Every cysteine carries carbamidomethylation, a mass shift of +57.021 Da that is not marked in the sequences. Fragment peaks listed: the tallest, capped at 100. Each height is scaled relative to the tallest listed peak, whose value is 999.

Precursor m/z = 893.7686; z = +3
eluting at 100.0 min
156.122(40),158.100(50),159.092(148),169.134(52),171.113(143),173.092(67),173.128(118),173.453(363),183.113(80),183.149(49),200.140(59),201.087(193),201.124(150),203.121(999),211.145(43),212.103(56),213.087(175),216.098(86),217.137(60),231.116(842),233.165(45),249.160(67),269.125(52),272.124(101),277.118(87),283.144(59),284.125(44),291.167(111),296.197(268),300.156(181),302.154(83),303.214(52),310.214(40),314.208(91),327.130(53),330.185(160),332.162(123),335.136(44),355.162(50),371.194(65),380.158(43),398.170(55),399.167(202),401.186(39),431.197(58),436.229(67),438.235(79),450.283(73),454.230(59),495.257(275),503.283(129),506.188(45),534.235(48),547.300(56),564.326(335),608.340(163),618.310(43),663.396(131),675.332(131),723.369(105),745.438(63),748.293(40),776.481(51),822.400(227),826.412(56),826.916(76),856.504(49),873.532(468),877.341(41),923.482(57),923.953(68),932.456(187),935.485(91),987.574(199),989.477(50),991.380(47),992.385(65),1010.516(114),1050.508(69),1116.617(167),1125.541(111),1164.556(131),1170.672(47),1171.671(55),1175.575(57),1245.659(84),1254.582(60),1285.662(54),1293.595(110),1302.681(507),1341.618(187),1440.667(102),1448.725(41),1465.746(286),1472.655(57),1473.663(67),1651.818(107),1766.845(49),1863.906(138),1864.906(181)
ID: VMVAEATNPDWYGEENPLVNFRK, confident
Mods: none
Chemical formula: C120H179N31O37S
Bonds covered: 17 of 22
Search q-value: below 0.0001
Protein match: Lipoprotein (HMPREF0397_1998, D5RFL3)
Location: 48-70
Species: Fusobacterium nucleatum
Precursor neutral mass: 2678.284 Da
Order not shown by the fragments: V1-M2, A4-T7, R22-K23
Fragment annotation: 159.092 imm(W), 171.113 int(VA), 173.092 int(AT), 183.149 int(PL-CO), 201.087 int(AE), 203.121 a2, 211.145 int(PL), 212.103 int(NP), 213.087 int(PD), 216.098 int(TN), 231.116 b2, 272.124 int(AEA), 300.156 int(VAE), 302.154 int(MVA), 303.214 y2, 310.214 int(PLV), 327.130 int(NPD), 330.185 b3, 371.194 int(VAEA), 399.167 int(PDW), 431.197 int(MVAE), 450.283 y3, 454.230 int(ENPL), 547.300 y4-NH3, 564.326 y4, 663.396 y5, 748.293 int(PDWYGE), 776.481 y6, 826.412 y13^2, 826.916 y13^2 iso1, 856.504 y7-NH3, 873.532 y7, 932.456 y15^2, 987.574 y8, 989.477 y16^2, 1116.617 y9, 1245.659 y10, 1285.662 y11-NH3, 1302.681 y11, 1448.725 y12-NH3, 1465.746 y12, 1651.818 y13, 1766.845 y14, 1863.906 y15, 1864.906 y15 iso1
Probable co-eluting peptide: ISLMSEDSSLDIGFGSK (2+), giving 201.124 b2, 291.167 y3, 314.208 b3, 438.235 y4, 495.257 y5, 608.340 y6, 723.369 y7, 923.482 y9, 1010.516 y10, 1125.541 y11, 1254.582 y12, 1341.618 y13, 1472.655 y14

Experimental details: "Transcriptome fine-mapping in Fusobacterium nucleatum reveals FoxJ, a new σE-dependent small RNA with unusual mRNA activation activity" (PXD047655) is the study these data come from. Species: Fusobacterium nucleatum subsp. nucleatum ATCC 23726. Recorded for this sample: strain: ATCC 23726; material: cells; genome: NZ_CP028109.1. Peptides were produced with trypsin as the protease. Fragment spectra were generated by HCD and measured on Orbitrap Fusion.